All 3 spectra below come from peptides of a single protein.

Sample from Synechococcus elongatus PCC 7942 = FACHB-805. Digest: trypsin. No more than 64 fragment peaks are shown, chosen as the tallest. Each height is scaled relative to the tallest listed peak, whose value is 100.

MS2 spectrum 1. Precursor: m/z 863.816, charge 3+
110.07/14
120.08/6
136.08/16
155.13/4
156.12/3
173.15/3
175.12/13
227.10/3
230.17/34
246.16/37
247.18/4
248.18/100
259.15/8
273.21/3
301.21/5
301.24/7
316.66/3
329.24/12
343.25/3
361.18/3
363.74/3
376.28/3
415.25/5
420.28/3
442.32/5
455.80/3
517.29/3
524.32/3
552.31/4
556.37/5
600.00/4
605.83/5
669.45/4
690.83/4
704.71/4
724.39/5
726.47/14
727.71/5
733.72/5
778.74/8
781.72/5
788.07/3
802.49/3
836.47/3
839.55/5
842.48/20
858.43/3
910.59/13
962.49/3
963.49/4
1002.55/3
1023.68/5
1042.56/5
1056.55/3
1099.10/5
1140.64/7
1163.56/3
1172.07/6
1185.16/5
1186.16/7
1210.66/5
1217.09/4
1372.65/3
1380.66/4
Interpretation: (tmt)-VLGGIGIAIISTSQGIM(ox)TDRDAR, firm
Ion assignments: y1 = 175.12, cleaved tag = 230.17, y2 = 246.16, y4++ = 259.15, a1 = 301.24, y5++ = 316.66, b1 = 329.24, y3 = 361.18, b2 = 442.32, y4 = 517.29, b4 = 556.37, b5 = 669.45, b6 = 726.47, b7 = 839.55, prec-CH4SO+++ = 842.48, b8 = 910.59, b9 = 1023.68

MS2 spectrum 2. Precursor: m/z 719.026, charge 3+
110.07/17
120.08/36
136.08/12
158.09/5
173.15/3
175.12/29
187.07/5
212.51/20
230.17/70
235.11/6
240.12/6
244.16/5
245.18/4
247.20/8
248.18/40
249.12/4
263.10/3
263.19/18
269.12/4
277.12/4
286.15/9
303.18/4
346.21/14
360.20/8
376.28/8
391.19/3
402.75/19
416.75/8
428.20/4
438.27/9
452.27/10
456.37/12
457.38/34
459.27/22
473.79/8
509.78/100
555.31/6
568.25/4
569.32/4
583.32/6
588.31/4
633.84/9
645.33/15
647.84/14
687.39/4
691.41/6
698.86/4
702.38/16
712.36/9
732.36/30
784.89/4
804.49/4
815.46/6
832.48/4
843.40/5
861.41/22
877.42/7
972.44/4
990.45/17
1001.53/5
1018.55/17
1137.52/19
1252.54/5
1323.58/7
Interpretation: (tmt)-REGFIADFEESGEGVQR, firm
Ion assignments: imm. F = 120.08, y1-NH3 = 158.09, y1 = 175.12, internal EG = 187.07, cleaved tag = 230.17, internal DF-CO = 235.11, internal FE-CO = 249.12, internal DF = 263.10, internal FE = 277.12, y2-NH3 = 286.15, y2 = 303.18, b4++ = 360.20, b5++ = 416.75, b6++ = 452.27, y4 = 459.27, b7++ = 509.78, b3-NH3 = 555.31, b8++ = 583.32, y5 = 588.31, y6 = 645.33, b9++ = 647.84, b4-NH3 = 702.38, b10++ = 712.36, y7 = 732.36, a5 = 804.49, b5-NH3 = 815.46, b5 = 832.48, y8-H2O = 843.40, y8 = 861.41, b14++ = 877.42, y9-H2O = 972.44, y9 = 990.45, b7-NH3 = 1001.53, b7 = 1018.55, y10 = 1137.52, y11 = 1252.54, y12 = 1323.58

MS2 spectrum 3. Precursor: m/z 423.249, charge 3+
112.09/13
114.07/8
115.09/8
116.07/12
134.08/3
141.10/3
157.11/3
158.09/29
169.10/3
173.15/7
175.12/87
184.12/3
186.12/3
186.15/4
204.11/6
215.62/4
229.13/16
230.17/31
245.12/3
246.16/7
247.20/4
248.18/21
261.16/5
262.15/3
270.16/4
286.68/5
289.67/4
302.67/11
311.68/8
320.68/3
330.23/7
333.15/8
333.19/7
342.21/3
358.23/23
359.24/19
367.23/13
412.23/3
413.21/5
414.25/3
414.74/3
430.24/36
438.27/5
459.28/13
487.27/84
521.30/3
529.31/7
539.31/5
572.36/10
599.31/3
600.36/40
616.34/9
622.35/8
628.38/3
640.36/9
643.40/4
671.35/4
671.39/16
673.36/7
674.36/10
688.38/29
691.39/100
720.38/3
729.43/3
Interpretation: (tmt)-HATTVVPASR, firm
Ion assignments: imm. R-NH3 = 112.09, y1-H2O = 157.11, y1-NH3 = 158.09, y1 = 175.12, b1++ = 184.12, y4++ = 215.62, cleaved tag = 230.17, y2-NH3 = 245.12, b3-H2O++ = 261.16, y2 = 262.15, b3++ = 270.16, b4-H2O++ = 311.68, b4++ = 320.68, y3 = 333.19, b1 = 367.23, y4-H2O = 412.23, y4-NH3 = 413.21, y4 = 430.24, b2 = 438.27, b7-H2O++ = 459.28, b3-H2O = 521.30, y5 = 529.31, b3 = 539.31, b4-H2O = 622.35, y6 = 628.38, b4 = 640.36, y7 = 729.43

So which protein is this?
Small ribosomal subunit protein uS8 (rpsH, Q31L20).

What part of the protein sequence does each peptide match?
HATTVVPASR (22-31), REGFIADFEESGEGVQR (42-58), VLGGIGIAIISTSQGIMTDRDAR (98-120).

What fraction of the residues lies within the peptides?
They cover 50 of 133 residues (38%).